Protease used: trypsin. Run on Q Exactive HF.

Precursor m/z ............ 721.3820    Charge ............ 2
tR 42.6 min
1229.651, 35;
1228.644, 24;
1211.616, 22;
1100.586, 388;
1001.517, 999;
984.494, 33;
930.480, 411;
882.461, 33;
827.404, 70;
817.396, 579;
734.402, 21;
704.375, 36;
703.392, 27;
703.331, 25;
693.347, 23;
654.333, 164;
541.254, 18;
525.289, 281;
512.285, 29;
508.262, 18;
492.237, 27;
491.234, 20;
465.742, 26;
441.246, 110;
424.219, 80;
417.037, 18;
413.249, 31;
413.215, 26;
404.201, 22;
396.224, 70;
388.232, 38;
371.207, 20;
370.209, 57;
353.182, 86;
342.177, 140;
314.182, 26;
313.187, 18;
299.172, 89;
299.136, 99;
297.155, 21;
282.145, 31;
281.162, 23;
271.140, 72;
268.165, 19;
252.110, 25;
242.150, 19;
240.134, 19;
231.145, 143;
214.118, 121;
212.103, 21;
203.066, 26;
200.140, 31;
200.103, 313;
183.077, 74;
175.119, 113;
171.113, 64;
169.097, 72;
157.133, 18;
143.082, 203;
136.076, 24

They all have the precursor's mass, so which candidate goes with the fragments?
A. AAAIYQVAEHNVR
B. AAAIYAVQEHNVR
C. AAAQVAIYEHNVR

C, peptide AAAQVAIYEHNVR.

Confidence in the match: 0.99
Fragment ions:
136.076 → immonium Y
143.082 → b2
171.113 → int. VA
175.119 → y1
200.103 → int. AQ
214.118 → b3
252.110 → int. HN
271.140 → int. AAQ
299.172 → int. AQV
314.182 → a4
342.177 → b4
370.209 → int. AAQV
371.207 → y3-NH3
388.232 → y3
413.249 → a5
424.219 → b5-NH3
441.246 → b5
465.742 → y7++
508.262 → y4-NH3
512.285 → b6
525.289 → y4
654.333 → y5
817.396 → y6
930.480 → y7
984.494 → y8-NH3
1001.517 → y8
1100.586 → y9
1211.616 → y10-NH3
1228.644 → y10
1229.651 → y10 isotope